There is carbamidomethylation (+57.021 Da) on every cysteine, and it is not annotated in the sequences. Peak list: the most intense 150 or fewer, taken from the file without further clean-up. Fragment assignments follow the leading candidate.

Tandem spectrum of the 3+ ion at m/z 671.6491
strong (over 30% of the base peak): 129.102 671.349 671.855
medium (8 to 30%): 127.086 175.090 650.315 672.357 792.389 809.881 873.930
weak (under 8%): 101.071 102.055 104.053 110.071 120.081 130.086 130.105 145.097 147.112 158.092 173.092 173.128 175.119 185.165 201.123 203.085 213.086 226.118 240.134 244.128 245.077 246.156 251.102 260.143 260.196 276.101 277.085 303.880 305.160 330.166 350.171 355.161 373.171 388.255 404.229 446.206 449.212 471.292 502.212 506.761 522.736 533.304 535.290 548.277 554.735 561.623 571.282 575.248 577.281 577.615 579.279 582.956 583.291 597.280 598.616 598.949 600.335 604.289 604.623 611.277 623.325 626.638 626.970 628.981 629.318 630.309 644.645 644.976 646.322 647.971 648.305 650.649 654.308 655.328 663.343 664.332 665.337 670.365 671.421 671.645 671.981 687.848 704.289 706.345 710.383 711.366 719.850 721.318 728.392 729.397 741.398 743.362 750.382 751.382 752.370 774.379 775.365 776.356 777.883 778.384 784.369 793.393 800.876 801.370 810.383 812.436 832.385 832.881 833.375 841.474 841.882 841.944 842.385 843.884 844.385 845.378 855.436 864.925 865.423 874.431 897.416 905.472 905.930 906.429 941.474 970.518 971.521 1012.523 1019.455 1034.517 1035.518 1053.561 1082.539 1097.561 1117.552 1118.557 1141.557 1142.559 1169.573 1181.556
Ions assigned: 147.112 = y1 +K | 260.196 = y2 +L | 388.255 = y3 +Q | 535.290 = y4 +M(+15.99) | 664.332 = y5 +E | 792.389 = y6 +Q | 905.472 = y7 +L | 1034.517 = y8 +E | 1181.556 = y9 +M(+15.99) | 655.328 = y10++ +K | 719.850 = y11++ +E | 784.369 = y12++ +E | 841.882 = y13++ +D | 905.930 = y14++ +K | 604.289 = y14+++ | 647.971 = y15+++ +M | 203.085 = b2 +AM | 446.206 = b4 +KD | 575.248 = b5 +E | 704.289 = b6 +E | 832.385 = b7 +K | 554.735 = b9++ +M(+15.99)E | 611.277 = b10++ +L | 129.102 = y1-H2O | 130.086 = y1-NH3 | 471.292 = y4-CH4SO | 600.335 = y5-CH4SO | 646.322 = y5-H2O | 728.392 = y6-CH4SO | 774.379 = y6-H2O | 775.365 = y6-NH3 | 841.474 = y7-CH4SO | 970.518 = y8-CH4SO | 1117.552 = y9-CH4SO | 623.325 = y10-CH4SO++ | 687.848 = y11-CH4SO++ | 752.370 = y12-CH4SO++ | 809.881 = y13-CH4SO++ | 873.930 = y14-CH4SO++ | 897.416 = y14-NH3++ | 175.090 = a2 | 650.315 = precursor-CH4SO+++ | 671.645 = precursor+++ | 355.161 = int(KDE-H2O) | 373.171 = int(KDE) | 502.212 = int(KDEE) | 101.071 = imm(Q) | 102.055 = imm(E) | 104.053 = imm(M) | 130.105 = y1-H2O M+1 | 604.623 = y14+++ M+1 | 648.305 = y15+++ M+1 | 650.649 = precursor-CH4SO+++ M+1 | 665.337 = y5 M+1 | 671.981 = precursor+++ M+1 | 729.397 = y6-CH4SO M+1 | 793.393 = y6 M+1 | 810.383 = y13-CH4SO++ M+1 | 842.385 = y13++ M+1 | 874.431 = y14-CH4SO++ M+1 | 906.429 = y14++ M+1 | 971.521 = y8-CH4SO M+1 | 1035.518 = y8 M+1 | 1118.557 = y9-CH4SO M+1
Candidate sequences:
* AMKDEEKM(+15.99)ELQEM(+15.99)QLK - 50%
* AMKDEEKM(+15.99)EIQEM(+15.99)QLK - 50%
Measured neutral mass: 2011.925 Da

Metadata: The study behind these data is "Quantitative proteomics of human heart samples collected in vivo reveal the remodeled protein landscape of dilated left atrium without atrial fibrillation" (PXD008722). The sample material stems from Homo sapiens. Sample details: material: right atrium biopsy; clinical group: mitral valve regurgitation; fraction: 11. Cleaved with trypsin. For these measurements the instrument was Q Exactive and fragmentation was done by HCD.